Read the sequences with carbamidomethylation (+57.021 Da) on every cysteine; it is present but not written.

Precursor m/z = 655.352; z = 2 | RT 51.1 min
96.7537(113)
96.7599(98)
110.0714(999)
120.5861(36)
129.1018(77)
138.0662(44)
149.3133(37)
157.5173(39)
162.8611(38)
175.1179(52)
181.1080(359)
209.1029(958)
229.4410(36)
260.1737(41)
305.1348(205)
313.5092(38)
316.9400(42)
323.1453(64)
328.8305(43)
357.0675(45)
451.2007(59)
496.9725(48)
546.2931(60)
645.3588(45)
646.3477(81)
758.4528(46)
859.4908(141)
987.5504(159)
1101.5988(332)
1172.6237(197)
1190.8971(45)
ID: HANQTLVVNSAR [99%]
Chemical formula: C54H92N20O18
Bond coverage: 8 of 11
From protein: Fimbrin (TRIADDRAFT_59479, B3S5U5)
Precursor neutral mass: 1308.689 Da
Residues whose order the peaks leave open: V8-A11
Labelled peaks:
* 110.0714 = immonium H
* 209.1029 = b2
* 181.1080 = a2
* 1101.5988 = y10
* 305.1348 = b3-H2O
* 1172.6237 = y11
* 987.5504 = y9
* 859.4908 = y8
* 646.3477 = p-H2O++
* 323.1453 = b3
* 546.2931 = y5
* 451.2007 = b4
* 175.1179 = y1
* 758.4528 = y7
* 645.3588 = y6

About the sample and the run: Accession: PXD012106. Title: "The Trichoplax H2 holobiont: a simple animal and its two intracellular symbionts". Organism of origin: Trichoplax sp. H2. Sample details: material: whole animals. The protease here was trypsin. These are HCD spectra acquired on Q Exactive.